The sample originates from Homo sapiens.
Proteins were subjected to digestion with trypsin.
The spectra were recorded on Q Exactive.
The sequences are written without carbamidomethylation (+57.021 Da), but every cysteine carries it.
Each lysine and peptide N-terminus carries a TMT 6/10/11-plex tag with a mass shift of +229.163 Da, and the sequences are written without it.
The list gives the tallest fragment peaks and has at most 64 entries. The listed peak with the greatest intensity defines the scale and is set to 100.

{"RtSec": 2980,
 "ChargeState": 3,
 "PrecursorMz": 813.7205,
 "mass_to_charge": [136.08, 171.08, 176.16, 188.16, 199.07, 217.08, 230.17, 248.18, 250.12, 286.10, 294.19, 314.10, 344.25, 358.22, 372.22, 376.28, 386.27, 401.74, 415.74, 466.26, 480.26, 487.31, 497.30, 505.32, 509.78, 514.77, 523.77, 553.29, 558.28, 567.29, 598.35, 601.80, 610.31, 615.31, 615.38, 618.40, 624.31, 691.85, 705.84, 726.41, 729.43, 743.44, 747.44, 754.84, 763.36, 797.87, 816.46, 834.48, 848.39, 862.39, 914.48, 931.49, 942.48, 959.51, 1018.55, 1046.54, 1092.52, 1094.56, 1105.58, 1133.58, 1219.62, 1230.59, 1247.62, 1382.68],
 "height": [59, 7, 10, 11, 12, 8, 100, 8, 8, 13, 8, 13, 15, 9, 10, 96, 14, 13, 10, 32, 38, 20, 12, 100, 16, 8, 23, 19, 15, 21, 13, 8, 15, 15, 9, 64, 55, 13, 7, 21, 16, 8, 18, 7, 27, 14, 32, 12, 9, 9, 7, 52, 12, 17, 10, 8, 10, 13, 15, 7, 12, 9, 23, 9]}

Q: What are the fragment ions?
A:
230.17,cleaved tag
505.32,y2
376.28,y1
618.40,y3
136.08,immonium Y
624.31,b9++
931.49,y6-H3PO4
480.26,b6++
816.46,y5-H3PO4
763.36,b11++
523.77,b7++
1247.62,b9
726.41,b4-NH3
567.29,b8++
487.31,y2-H2O
747.44,y4
959.51,b6
729.43,y4-H2O
615.31,b9-H2O++
1105.58,a8
558.28,b8-H2O++
386.27,b1
797.87,b12-H3PO4++
1094.56,y7-H3PO4
598.35,b3-NH3
1219.62,a9
942.48,b6-NH3
497.30,b2-NH3
199.07,int SE-H2O
372.22,b4++
415.74,b5++
1018.55,a7
615.38,b3
1230.59,b9-NH3
862.39,b13-H3PO4++
743.44,b4
1046.54,b7
217.08,int SE
514.77,b7-H2O++
705.84,b10++
1133.58,b8
754.84,b11-NH3++

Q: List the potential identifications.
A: RQTQSESSNYDS[+79.9663]ELEK
Confidence: 99%

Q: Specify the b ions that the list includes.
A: b1, b3, b4, b5, b6, b7, b8, b9, b10 and b11.

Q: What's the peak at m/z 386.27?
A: m/z 386.27 is assigned as b1, that is, the first residue (R), charge 1+.

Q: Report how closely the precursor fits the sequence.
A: The theoretical value, m/z 813.7196, yields a relative error of +1.2 ppm.

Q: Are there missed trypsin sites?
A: 1 missed: after R1.